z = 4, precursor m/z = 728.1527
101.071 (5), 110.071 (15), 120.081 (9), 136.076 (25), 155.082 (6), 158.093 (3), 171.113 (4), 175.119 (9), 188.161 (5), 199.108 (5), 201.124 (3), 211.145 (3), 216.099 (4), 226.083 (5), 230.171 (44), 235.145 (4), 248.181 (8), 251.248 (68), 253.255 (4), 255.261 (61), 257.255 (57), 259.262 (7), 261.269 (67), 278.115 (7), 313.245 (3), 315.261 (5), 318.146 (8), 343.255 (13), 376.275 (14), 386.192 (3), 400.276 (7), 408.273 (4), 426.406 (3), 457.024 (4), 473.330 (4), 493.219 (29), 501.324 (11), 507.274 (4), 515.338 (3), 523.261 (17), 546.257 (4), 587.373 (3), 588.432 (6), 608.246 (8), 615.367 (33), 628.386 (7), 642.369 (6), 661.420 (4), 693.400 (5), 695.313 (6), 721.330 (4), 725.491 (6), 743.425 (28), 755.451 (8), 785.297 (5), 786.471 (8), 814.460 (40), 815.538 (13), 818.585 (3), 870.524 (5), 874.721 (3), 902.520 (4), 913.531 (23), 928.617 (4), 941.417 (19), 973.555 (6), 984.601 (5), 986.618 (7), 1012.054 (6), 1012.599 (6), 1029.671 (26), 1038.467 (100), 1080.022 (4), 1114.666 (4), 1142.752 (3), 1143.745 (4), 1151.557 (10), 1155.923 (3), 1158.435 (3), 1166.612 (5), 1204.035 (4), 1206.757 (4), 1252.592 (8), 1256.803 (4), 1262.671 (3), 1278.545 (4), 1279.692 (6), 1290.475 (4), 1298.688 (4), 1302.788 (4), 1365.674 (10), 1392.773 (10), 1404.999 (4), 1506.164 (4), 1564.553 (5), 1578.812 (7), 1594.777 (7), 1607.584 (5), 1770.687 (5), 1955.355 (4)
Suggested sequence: (tmt)-LGTNQAVVYNEVLLNK(tmt)GDAYNR
Conf.: near certain, 99%
Modifications: a TMT 6/10/11-plex tag on the N-terminus and a TMT 6/10/11-plex tag on K16 | Monoisotopic mass: 2908.5813 Da | Mass error: +0.2 ppm | Explained intensity: 29% | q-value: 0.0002
Interpreted peaks: 230.17 is intact tag; 814.46 is b6; 615.37 is b4; 743.43 is b5; 136.08 is imm(Y); 913.53 is b7; 523.26 is y4; 343.26 is b1; 501.32 is b3; 1392.77 is y10; 175.12 is y1; 786.47 is a6; 400.28 is b2; 695.31 is y6; 1012.60 is b8; 1279.69 is y9; 315.26 is a1; 984.60 is a8; 101.07 is imm(Q); 1166.61 is y8; 473.33 is a3; 158.09 is y1-NH3; 587.37 is a4; 1262.67 is y9-NH3

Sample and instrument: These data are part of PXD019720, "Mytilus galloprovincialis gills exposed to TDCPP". The sample under study is from Mytilus galloprovincialis. Recorded for this sample: run type: fraction series; material: gills; mixed conditions: control, solvent control (acetone) and TDCPP 10 µg/L at 7 and 28 days; extract: high pH reversed-phase peptide fraction; fraction: fraction 6. The digesting enzyme was trypsin. Data acquired on LTQ Orbitrap Elite.